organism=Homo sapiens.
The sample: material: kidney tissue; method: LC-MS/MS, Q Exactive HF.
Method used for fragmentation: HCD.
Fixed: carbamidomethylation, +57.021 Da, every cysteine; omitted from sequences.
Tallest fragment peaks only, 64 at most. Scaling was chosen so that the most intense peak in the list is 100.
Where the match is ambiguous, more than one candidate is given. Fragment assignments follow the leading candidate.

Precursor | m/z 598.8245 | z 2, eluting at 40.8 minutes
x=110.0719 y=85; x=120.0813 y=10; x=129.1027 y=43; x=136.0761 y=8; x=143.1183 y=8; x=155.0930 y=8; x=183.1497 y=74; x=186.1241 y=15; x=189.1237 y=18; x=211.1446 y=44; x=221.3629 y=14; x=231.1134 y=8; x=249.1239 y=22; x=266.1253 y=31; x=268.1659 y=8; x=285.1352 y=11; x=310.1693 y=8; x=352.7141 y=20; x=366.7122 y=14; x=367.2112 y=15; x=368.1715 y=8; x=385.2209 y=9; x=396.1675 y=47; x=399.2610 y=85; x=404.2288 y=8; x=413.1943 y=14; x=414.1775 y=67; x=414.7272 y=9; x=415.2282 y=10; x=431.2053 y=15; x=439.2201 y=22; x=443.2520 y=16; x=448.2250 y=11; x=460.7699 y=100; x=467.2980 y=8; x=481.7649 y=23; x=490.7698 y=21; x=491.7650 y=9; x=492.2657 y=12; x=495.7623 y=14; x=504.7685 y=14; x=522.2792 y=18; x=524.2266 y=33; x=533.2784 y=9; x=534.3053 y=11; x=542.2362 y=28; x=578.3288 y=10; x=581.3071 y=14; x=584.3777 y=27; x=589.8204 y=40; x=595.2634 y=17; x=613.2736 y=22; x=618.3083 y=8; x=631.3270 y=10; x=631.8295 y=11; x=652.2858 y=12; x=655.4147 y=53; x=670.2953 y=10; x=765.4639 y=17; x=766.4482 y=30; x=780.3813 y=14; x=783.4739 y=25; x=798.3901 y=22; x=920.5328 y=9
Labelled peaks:
  189.1237 y2
  399.2610 y4
  584.3777 y6
  655.4147 y7
  783.4739 y8
  920.5328 y9
  460.7699 y9^2
  534.3053 y10^2
  414.1775 b3
  542.2362 b4
  613.2736 b5
  670.2953 b6
  798.3901 b7
  448.2250 b8^2
  504.7685 b9^2
  533.2784 b10^2
  766.4482 y8-NH3
  396.1675 b3-H2O
  524.2266 b4-H2O
  595.2634 b5-H2O
  652.2858 b6-H2O
  780.3813 b7-H2O
  439.2201 b8-H2O^2
  495.7623 b9-H2O^2
  249.1239 a2
  589.8204 p-H2O^2
  183.1497 int PI-CO
  186.1241 int GK
  211.1446 int PI
  266.1253 int HQ
  268.1659 int PIG
  285.1352 int FH
  385.2209 int QAGK
  413.1943 int FHQ
  110.0719 imm. H
  120.0813 imm. F
What it could be:
1. EFHQAGKPIGL (confidence 0.99)
Elemental formula: C55H85N15O15; Calculated monoisotopic mass: 1195.6350 Da; Error: -0.4 ppm